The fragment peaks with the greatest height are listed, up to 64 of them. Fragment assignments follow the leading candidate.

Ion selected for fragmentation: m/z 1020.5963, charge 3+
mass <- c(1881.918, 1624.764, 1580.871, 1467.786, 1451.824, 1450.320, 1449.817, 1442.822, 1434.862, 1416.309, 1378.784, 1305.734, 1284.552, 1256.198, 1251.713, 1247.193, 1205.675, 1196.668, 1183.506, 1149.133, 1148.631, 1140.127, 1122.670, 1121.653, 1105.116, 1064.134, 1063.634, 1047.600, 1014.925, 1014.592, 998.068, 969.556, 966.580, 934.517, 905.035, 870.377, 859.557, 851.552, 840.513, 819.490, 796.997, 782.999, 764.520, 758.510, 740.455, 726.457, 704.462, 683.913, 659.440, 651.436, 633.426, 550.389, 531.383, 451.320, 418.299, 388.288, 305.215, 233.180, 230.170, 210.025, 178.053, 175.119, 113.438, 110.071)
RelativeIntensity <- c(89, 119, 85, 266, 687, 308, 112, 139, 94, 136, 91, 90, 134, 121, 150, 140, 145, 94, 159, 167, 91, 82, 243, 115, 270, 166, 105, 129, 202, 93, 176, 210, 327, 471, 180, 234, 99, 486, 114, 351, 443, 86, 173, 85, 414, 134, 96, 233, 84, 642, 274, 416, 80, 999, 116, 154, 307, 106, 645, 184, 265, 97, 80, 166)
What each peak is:
451.320,y(1) +K(tmtpro)
550.389,y(2) +V
651.436,y(3) +T
764.520,y(4) +L
851.552,y(5) +S
966.580,y(6) +D
1122.670,y(8) +GV
1251.713,y(9) +E
1467.786,y(11) +SE
1580.871,y(12) +I
1063.634,y(14)++ +K(tmtpro)L
633.426,b(3) +SIK(tmtpro)
704.462,b(4) +A
819.490,b(5) +D
934.517,b(6) +D
683.913,b(7)++ +K(tmtpro)
740.455,b(8)++ +L
796.997,b(9)++ +I
840.513,b(10)++ +S
905.035,b(11)++ +E
969.556,b(12)++ +E
998.068,b(13)++ +G
1047.600,b(14)++ +V
1105.116,b(15)++ +D
1148.631,b(16)++ +S
1205.675,y(17)-NH3++
1140.127,b(16)-NH3++
1196.668,b(17)-NH3++
1247.193,b(18)-NH3++
1014.592,prec-H2O+++
1014.925,prec-NH3+++
305.215,whole tag
1064.134,y(14)++ isotope
1149.133,b(16)++ isotope
Best hit: SIK(tmtpro)ADDK(tmtpro)LISEEGVDSLTVK(tmtpro)
Match probability: 99%
Mods: a TMTpro tag on K3, a TMTpro tag on K7 and a TMTpro tag on K20; Chemical formula: C116[13C]21H234N26[15N]6O44; Error: +2.9 ppm; Bond coverage: 17 of 19; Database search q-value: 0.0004; Taxon: Mus musculus; Observed mass: 3058.767 Da

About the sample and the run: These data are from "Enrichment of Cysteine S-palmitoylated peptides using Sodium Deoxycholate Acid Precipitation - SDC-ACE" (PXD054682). Species listed for the study: Acyrthosiphon pisum and Mus musculus. Experimental condition: material: tissue membrane protein fraction (pooled TMT mix of six tissues); tmt channels: kidney, heart, brain, liver, brown adipose tissue, white adipose tissue (2 replicates each), tissue mixture; extract: SDC-ACE enriched de-palmitoylated peptides; method: TMTpro labelling, high pH RP fractionation, Orbitrap Exploris 480, HCD; fraction: high pH fraction 05. Proteins were digested with trypsin. Fragmentation was carried out by HCD.